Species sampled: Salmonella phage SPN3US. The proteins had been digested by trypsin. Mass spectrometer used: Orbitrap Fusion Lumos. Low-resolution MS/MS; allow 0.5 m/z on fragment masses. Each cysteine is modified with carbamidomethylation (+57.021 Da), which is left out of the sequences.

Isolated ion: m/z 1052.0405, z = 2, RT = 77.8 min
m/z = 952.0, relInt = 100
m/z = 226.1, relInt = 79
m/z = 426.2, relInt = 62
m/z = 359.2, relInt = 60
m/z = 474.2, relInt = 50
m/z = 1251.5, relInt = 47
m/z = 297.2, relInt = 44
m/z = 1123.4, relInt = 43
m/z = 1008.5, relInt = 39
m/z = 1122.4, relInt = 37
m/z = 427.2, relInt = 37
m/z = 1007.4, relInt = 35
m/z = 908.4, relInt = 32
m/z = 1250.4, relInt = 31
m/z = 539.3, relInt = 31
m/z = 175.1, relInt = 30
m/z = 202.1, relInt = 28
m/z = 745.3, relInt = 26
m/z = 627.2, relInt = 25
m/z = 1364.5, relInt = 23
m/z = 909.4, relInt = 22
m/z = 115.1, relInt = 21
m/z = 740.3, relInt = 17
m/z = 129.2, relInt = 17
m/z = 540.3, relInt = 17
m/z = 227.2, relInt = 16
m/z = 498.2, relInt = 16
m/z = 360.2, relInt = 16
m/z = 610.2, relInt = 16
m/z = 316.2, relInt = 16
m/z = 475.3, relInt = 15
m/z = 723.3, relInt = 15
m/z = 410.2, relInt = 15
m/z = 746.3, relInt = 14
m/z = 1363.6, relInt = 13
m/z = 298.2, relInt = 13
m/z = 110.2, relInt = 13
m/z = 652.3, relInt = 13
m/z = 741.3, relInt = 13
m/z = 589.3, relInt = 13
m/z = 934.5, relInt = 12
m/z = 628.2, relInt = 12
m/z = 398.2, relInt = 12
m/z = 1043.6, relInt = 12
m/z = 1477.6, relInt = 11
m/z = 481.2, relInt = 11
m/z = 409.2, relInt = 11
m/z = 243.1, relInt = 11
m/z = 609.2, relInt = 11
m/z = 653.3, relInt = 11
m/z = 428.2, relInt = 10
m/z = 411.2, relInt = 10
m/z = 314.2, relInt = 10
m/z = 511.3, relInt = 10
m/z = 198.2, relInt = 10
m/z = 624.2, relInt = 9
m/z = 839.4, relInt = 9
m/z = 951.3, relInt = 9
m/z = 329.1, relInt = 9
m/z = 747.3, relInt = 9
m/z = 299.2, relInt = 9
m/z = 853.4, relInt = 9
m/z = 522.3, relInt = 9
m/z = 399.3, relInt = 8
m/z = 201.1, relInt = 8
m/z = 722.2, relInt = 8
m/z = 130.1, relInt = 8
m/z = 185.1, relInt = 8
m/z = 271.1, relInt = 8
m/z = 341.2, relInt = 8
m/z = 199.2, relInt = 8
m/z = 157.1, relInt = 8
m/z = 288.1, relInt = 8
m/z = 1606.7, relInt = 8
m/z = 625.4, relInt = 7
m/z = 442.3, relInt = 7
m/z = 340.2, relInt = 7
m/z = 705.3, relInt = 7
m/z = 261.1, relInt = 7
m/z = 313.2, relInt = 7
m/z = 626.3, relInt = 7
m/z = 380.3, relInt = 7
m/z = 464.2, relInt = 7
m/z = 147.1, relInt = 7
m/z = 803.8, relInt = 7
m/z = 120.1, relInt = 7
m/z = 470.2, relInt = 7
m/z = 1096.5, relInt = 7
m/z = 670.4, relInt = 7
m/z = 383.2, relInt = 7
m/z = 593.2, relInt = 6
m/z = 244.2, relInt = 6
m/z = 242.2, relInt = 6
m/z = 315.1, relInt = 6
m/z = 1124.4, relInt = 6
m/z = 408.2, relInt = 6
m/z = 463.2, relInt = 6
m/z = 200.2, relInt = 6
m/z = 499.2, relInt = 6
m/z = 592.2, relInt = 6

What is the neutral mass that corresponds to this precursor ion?
2102.066 Da, the result of (m/z minus 1.00728) times 2.

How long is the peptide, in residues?
Residues: 19.

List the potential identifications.
SNPQAELIKDVYGVDDALR
Estimated probability: 99%

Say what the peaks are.
175.1 → y1
288.1 → y2
359.2 → y3
474.2 → y4
589.3 → y5
745.3 → y7
908.4 → y8
1007.4 → y9
1122.4 → y10
1250.4 → y11
1363.6 → y12
839.4 → y15++
952.0 → y17++
1008.5 → y18++
202.1 → b2
498.2 → b5
627.2 → b6
740.3 → b7
853.4 → b8
1096.5 → b10
157.1 → y1-H2O
341.2 → y3-H2O
670.4 → y6-H2O
185.1 → b2-NH3
409.2 → b4-H2O
410.2 → b4-NH3
481.2 → b5-NH3
609.2 → b6-H2O
610.2 → b6-NH3
722.2 → b7-H2O
723.3 → b7-NH3
470.2 → a5
271.1 → a3 or y2-NH3
360.2 → y3 isotope
475.3 → y4 isotope
499.2 → b5 isotope
628.2 → b6 isotope
746.3 → y7 isotope
909.4 → y8 isotope

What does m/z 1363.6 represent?
The peak at m/z 1363.6 is the ion y12, which here means the last 12 residues (IKDVYGVDDALR), charge 1+.

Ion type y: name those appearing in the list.
y1, y2, y3, y4, y5, y7, y8, y9, y10, y11, y12, y15, y17 and y18.